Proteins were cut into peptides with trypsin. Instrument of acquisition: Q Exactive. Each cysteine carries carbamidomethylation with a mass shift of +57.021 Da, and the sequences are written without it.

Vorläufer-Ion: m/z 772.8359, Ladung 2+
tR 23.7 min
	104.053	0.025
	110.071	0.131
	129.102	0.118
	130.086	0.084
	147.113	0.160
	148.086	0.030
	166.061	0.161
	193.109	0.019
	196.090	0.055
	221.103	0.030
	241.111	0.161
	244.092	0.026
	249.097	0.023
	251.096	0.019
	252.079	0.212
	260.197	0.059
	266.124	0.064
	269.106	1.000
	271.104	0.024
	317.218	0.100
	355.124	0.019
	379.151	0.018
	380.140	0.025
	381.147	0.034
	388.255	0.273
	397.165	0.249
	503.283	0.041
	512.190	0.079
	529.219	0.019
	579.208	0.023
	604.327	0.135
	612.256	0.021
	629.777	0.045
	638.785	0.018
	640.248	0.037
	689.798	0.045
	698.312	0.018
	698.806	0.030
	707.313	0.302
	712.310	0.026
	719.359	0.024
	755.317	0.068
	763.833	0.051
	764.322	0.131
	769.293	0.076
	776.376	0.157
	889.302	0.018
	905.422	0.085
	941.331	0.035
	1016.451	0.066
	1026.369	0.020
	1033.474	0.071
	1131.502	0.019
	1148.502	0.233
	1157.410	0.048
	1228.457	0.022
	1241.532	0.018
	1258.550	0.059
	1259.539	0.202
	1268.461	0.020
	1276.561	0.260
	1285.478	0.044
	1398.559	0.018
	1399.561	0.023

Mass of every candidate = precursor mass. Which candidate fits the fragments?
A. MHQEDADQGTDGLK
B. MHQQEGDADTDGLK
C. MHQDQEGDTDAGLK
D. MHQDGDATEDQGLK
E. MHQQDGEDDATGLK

Choose C, MHQDQEGDTDAGLK.

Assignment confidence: 0.99
Assignments:
147.113 → y1
260.197 → y2
317.218 → y3
388.255 → y4
503.283 → y5
604.327 → y6
719.359 → y7
776.376 → y8
905.422 → y9
1033.474 → y10
1148.502 → y11
1276.561 → y12
638.785 → y12++
707.313 → y13++
269.106 → b2
397.165 → b3
512.190 → b4
640.248 → b5
769.293 → b6
941.331 → b8
1157.410 → b10
579.208 → b10++
1228.457 → b11
1285.478 → b12
1398.559 → b13
129.102 → y1-H2O
130.086 → y1-NH3
1016.451 → y10-NH3
1258.550 → y12-H2O
1259.539 → y12-NH3
629.777 → y12-H2O++
698.312 → y13-H2O++
698.806 → y13-NH3++
251.096 → b2-H2O
379.151 → b3-H2O
380.140 → b3-NH3
1268.461 → b12-NH3
241.111 → a2
612.256 → a5
763.833 → p-H2O++
764.322 → p-NH3++
244.092 → QD internal
266.124 → HQ internal
104.053 → imm M
110.071 → imm H
1399.561 → b13 M+1